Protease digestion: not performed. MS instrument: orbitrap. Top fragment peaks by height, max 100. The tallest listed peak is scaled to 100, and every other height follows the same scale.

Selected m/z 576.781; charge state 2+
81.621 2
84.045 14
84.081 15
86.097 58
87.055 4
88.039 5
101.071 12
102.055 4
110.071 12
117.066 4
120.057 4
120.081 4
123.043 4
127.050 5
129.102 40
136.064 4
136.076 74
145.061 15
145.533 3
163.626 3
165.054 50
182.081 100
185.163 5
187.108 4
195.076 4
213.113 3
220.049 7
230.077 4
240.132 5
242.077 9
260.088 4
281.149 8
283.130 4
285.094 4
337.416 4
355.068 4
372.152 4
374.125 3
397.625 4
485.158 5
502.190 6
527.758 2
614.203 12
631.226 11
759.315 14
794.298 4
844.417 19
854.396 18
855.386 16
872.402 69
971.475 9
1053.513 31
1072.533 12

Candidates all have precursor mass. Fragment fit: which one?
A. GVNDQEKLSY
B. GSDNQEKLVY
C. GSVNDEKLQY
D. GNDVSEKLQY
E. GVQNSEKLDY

B fits best. Matched b and y ions per candidate: 2 for A, 10 for B, 3 for C, 2 for D and 2 for E.

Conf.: 99%
Fragment matches:
- y1, 182.081
- Y immonium, 136.076
- b8, 872.402
- L/I immonium, 86.097
- a8, 844.417
- b8-H2O, 854.396
- b8-NH3, 855.386
- b2, 145.061
- K-NH3 immonium, 84.081
- E-H2O immonium, 84.045
- b7, 759.315
- Q immonium, 101.071
- b6-NH3, 614.203
- b6, 631.226
- b3-H2O, 242.077
- b9, 971.475
- y2, 281.149
- b5, 502.190
- b2-H2O, 127.050
- b5-NH3, 485.158
- D immonium, 88.039
- a2, 117.066
- E immonium, 102.055
- b3, 260.088
- N immonium, 87.055
- internal NQE, 372.152
- internal DN, 230.077
- b4, 374.125